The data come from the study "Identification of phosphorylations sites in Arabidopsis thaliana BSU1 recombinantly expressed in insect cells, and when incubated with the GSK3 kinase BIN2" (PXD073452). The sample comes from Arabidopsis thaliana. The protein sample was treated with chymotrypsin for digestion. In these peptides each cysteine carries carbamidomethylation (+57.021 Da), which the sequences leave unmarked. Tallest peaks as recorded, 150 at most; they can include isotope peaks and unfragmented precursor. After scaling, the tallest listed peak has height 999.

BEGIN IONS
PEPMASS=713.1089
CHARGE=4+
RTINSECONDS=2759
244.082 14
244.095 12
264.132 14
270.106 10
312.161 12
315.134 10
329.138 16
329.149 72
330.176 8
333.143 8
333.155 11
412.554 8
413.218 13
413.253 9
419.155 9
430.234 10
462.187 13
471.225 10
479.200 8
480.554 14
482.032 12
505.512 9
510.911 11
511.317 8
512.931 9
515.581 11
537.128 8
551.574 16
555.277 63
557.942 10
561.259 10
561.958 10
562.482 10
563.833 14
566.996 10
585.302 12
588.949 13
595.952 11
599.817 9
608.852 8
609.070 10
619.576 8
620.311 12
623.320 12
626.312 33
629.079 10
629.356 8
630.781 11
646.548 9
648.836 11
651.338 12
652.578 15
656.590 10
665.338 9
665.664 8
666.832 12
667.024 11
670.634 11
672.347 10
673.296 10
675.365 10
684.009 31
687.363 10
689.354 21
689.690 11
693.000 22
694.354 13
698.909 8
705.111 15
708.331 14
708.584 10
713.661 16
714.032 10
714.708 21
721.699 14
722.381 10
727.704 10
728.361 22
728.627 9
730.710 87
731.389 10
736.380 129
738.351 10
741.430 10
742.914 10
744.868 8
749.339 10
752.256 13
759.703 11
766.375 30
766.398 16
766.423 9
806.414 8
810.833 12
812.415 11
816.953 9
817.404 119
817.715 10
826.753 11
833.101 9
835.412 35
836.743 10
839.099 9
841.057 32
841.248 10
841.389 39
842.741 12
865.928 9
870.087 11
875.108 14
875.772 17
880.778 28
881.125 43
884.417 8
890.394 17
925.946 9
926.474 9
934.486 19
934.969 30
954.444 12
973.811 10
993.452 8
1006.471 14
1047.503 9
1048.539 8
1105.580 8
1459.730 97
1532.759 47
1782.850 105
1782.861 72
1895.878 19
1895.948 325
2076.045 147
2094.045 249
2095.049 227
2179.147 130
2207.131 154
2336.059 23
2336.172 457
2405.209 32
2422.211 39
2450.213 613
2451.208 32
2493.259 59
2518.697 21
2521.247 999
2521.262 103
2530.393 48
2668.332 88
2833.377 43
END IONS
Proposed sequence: RSTSEIAMDRLAEAHNLPTIENAFY
Assignment confidence: 90%
Elemental formula: C123H193N35O41S | Calculated monoisotopic mass: 2848.3814 Da | Residues whose order the peaks leave open: R1-E5, I6-D9, R10-A14, H15-N16, P18-T19
Labelled peaks:
| m/z | ion |
|---|---|
| 244.095 | internal EN |
| 329.149 | y2 |
| 333.155 | internal NAF |
| 555.277 | internal PTIEN |
| 561.259 | b5 |
| 620.311 | y16(3+) |
| 626.312 | internal PTIENA |
| 728.361 | b7-NH3 |
| 736.380 | b20(3+) |
| 738.351 | y6-H2O |
| 766.375 | b14(2+) |
| 817.404 | b22(3+) |
| 954.444 | y8 |
| 1782.850 | b16 |
| 1895.948 | b17 |
| 2076.045 | b19-H2O |
| 2094.045 | b19 |
| 2095.049 | b19 M+1 |
| 2207.131 | b20 |
| 2336.172 | b21 |
| 2422.211 | a22 |
| 2450.213 | b22 |
| 2451.208 | b22 M+1 |
| 2493.259 | a23 |
| 2521.247 | b23 |
| 2668.332 | b24 |